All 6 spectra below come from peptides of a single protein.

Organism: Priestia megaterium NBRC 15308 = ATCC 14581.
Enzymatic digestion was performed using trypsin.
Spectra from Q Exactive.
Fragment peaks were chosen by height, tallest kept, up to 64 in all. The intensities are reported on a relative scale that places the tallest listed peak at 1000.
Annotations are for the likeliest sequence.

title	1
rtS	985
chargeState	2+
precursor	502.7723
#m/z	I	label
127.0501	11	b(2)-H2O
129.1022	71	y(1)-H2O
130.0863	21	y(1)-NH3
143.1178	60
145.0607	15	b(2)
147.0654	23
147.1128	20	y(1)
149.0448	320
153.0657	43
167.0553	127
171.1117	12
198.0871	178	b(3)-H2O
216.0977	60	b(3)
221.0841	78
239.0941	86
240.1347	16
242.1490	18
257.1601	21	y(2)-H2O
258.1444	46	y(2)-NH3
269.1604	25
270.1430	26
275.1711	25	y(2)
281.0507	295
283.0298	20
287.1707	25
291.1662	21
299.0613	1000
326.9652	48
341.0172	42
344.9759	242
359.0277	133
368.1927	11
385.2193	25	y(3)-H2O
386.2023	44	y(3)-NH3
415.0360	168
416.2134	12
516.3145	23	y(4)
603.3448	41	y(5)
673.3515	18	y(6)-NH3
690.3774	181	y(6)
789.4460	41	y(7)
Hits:
1. GSAVSSLQQK (0.99)

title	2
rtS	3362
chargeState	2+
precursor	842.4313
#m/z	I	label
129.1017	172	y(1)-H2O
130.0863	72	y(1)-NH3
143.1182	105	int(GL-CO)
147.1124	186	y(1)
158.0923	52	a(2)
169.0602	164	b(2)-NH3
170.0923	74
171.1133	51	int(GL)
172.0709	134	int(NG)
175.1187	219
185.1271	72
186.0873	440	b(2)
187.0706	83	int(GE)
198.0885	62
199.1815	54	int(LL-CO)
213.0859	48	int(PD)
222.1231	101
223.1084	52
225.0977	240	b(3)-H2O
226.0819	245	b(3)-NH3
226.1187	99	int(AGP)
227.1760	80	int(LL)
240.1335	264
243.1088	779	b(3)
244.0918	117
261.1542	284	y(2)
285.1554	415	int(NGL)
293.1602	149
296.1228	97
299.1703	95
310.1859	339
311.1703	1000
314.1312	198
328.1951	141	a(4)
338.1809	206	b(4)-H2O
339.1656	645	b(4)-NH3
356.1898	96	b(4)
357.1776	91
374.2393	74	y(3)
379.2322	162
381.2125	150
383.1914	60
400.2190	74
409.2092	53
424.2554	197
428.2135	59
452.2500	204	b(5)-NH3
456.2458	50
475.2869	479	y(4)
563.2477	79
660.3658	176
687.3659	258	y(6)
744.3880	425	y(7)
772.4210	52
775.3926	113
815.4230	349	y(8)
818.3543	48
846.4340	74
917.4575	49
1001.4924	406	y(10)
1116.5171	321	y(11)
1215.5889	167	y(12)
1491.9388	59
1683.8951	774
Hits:
1. ANGLLVDGEAGPDTLNK (0.99)

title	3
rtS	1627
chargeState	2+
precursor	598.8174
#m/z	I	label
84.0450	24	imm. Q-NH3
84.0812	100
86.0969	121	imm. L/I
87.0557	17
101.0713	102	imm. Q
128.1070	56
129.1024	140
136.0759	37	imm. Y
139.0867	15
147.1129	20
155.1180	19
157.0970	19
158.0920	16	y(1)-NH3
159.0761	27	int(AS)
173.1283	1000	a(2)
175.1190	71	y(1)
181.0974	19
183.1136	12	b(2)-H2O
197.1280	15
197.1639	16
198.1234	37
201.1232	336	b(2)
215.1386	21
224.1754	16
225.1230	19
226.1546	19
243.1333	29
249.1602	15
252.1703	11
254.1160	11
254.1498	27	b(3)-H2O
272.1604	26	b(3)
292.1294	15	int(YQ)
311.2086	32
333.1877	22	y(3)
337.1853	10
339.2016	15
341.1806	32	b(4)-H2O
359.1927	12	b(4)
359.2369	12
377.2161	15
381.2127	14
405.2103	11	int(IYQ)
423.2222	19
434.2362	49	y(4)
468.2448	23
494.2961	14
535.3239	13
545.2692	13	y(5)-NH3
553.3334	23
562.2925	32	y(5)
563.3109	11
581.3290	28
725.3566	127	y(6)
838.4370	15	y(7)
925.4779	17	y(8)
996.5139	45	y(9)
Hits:
1. TVASIYQTGTR (0.99)

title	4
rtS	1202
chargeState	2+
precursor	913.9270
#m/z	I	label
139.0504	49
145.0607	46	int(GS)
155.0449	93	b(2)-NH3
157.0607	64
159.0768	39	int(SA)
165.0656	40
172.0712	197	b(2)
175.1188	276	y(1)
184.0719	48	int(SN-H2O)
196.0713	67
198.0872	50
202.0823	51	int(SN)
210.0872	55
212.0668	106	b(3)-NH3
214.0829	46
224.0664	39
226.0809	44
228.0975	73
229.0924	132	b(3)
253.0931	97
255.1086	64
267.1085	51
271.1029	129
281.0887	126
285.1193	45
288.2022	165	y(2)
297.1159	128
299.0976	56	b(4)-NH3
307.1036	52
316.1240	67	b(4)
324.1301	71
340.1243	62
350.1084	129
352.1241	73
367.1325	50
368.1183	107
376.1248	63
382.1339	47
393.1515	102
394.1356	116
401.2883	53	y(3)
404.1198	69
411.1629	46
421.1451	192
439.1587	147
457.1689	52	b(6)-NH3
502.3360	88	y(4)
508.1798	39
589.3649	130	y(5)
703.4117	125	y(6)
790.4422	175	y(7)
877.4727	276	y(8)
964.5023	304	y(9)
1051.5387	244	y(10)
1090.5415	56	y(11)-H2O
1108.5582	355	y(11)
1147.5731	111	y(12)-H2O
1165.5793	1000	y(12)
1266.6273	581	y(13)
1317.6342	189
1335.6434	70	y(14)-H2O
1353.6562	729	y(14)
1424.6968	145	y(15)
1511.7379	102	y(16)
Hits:
1. NGGSSASTGGSSSSNSTILR (0.99)

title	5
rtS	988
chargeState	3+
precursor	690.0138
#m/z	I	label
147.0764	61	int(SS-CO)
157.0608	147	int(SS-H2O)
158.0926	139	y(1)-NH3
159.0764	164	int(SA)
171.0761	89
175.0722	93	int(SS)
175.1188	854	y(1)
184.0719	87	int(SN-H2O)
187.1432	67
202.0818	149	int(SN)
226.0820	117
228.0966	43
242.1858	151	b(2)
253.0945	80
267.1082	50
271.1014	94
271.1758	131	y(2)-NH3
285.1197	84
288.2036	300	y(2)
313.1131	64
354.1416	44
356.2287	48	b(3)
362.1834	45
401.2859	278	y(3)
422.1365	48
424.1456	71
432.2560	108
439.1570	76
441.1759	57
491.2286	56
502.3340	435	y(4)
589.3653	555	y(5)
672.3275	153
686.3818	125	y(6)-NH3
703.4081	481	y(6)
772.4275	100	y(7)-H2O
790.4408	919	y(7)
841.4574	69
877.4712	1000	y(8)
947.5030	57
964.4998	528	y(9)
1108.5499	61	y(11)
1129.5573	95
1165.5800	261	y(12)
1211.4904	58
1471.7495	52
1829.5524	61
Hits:
1. LKNGGSSASTGGSSSSNSTILR (0.99)

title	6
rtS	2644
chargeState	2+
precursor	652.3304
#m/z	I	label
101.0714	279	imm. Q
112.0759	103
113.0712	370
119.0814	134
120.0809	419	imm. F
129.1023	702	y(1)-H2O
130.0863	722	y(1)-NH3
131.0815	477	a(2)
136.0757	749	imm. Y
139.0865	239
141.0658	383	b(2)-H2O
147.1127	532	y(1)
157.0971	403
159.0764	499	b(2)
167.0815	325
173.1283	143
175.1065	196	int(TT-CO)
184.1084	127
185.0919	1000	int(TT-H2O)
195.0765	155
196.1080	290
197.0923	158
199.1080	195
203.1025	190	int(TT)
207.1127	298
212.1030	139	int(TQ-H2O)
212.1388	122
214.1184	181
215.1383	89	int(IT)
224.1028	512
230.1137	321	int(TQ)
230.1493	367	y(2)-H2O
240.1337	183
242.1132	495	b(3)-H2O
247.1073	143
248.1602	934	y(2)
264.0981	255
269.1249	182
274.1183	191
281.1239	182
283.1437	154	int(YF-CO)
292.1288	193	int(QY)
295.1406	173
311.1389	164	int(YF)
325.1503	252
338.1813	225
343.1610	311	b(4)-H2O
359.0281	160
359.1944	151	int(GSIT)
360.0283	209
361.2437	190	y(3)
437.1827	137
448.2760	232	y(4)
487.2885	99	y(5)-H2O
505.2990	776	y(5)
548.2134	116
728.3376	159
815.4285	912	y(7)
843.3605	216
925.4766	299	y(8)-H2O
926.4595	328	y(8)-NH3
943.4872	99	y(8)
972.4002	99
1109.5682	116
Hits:
1. GTTTQYFGSITK (0.99)

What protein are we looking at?
Putative peptidoglycan binding domain protein (BG04_5540, A0A0B6AWX1).

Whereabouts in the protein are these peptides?
GTTTQYFGSITK (130-141), LKNGGSSASTGGSSSSNSTILR (167-188), NGGSSASTGGSSSSNSTILR (169-188), GSAVSSLQQK (193-202), ANGLLVDGEAGPDTLNK (231-247), TVASIYQTGTR (317-327).

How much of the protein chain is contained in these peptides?
Together they cover 72 out of 388 residues (19%).